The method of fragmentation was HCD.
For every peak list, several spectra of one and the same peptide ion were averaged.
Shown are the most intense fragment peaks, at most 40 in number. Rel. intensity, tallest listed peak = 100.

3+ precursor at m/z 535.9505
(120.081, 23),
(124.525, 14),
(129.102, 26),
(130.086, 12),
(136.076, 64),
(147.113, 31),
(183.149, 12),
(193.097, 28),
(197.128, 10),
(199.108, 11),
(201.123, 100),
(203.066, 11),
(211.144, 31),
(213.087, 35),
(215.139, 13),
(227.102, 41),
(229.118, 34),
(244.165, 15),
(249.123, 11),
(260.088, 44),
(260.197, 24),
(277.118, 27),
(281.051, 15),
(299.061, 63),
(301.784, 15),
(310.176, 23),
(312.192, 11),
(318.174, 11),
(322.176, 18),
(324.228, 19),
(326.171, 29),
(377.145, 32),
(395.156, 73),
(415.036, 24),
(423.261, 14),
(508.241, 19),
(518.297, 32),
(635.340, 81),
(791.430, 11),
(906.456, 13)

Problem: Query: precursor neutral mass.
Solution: First m/z − 1.00728, then × 3: 1604.830 Da.

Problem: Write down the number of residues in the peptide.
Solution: 15 amino acid residues.

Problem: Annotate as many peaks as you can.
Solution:
| m/z | ion |
|---|---|
| 147.11 | y1 |
| 310.18 | y2 |
| 423.26 | y3 |
| 635.34 | y5 |
| 318.17 | y5^2 |
| 791.43 | y7 |
| 906.46 | y8 |
| 229.12 | b2 |
| 129.10 | y1-H2O |
| 130.09 | y1-NH3 |
| 201.12 | a2 |
| 326.17 | internal PDI |
| 136.08 | imm Y |

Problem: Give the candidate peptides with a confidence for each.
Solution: DILTGSIDGVPDIYK
Conf.: 99%

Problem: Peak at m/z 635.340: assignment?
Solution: Peak at m/z 635.340, assigned y5: the last 5 residues (PDIYK), charge 1+.

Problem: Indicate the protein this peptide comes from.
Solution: Galactofuranose-binding protein YtfQ (ytfQ, P39325), residues 241 to 255.